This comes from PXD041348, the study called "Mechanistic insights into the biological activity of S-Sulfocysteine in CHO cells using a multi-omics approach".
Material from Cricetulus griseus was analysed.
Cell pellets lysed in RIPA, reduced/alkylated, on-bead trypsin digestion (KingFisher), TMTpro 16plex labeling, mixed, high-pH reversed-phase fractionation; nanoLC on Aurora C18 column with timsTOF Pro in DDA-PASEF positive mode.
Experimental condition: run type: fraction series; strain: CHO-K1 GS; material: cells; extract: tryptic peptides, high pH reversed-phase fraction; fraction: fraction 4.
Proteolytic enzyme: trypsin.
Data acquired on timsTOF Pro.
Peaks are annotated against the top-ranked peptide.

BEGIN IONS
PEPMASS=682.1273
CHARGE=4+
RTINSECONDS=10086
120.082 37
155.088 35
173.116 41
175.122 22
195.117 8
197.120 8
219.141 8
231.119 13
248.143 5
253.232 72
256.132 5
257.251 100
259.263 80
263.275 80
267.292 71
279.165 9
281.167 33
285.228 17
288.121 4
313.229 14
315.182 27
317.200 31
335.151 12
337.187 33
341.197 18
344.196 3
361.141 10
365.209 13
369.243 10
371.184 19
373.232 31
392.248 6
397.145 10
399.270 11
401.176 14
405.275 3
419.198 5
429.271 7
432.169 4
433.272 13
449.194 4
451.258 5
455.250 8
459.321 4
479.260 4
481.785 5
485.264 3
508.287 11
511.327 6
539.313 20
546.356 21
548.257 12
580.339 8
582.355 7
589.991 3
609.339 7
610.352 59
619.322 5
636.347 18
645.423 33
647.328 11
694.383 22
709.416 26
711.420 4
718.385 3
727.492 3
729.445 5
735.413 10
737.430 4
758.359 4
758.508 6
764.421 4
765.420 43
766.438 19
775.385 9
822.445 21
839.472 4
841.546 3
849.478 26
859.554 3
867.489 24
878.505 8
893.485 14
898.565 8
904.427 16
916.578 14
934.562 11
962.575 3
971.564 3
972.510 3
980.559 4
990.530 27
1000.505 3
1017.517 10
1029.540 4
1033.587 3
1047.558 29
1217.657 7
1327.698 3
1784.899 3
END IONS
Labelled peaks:
  120.082 imm(F)
  175.122 y1
  288.121 int AES
  344.196 y3-NH3
  392.248 b1
  508.287 y4
  511.327 a2
  539.313 b2
  582.355 a3
  609.339 y12^2+
  610.352 b3
  619.322 y5-NH3
  636.347 y5
  709.416 b4
  718.385 y6-NH3
  735.413 y6
  764.421 y15-H2O^2+
  766.438 b5
  822.445 y7
  849.478 b6-H2O
  867.489 b6
  893.485 y8
  962.575 b7-H2O
  972.510 y9-H2O
  980.559 b7
  990.530 y9
  1029.540 y10-H2O
  1033.587 b8-H2O
  1047.558 y10
  1217.657 y12
  1327.698 y13-H2O
First choice: [TMTpro]-SFAVGTLAESIQGLGPASVQFVSR, very high
Modifications: a TMTpro tag on the N-terminus; Molecular formula: C116[13C]7H198N30[15N]2O37; Monoisotopic mass: 2724.4771 Da; Share of listed intensity explained: 27%; Stretches of unproven order: A8-Q12, G13-L14, F21-S23
Another precursor seems to contribute: [TMTpro]-QIVLTGILEQVVNC[Carbamidomethyl]R (3+, m/z 682.73): y2 335.151, y3 449.194, b2 546.356, y4 548.257, b3 645.423, y5 647.328, b4 758.508, y6 775.385, b5 859.554, y7 904.427, b6 916.578, y8 1017.517